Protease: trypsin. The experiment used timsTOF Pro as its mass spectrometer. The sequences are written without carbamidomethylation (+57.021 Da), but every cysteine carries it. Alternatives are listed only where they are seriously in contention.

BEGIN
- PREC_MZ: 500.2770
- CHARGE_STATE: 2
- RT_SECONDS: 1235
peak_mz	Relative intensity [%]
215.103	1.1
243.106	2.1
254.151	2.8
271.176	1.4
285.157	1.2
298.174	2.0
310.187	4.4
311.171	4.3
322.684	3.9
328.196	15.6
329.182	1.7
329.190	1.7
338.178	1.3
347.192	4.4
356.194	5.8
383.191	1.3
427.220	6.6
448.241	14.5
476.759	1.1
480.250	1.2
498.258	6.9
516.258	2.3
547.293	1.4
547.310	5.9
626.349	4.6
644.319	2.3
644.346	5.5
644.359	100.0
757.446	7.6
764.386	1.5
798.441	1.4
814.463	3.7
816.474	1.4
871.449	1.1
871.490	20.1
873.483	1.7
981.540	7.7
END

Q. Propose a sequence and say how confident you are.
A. GAGGLPVTEAK, 99%

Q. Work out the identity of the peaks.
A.
644.359: y6
871.490: y9
328.196: a5
448.241: y4
757.446: y7
498.258: PVTEA internal
427.220: PVTE internal
547.310: y5
356.194: b5
626.349: y6-H2O
347.192: y3
322.684: y6^2
814.463: y8
243.106: b4
298.174: PVT internal
329.182: y3-H2O
764.386: b9-H2O
338.178: b5-H2O

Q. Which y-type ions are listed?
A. y3, y4, y5, y6, y7, y8 and y9.

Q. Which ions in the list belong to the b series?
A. b4 and b5.

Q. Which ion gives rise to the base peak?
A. Ion y6 is the peak at m/z 644.359: the last 6 residues (PVTEAK), charge 1+.

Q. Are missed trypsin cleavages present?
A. No.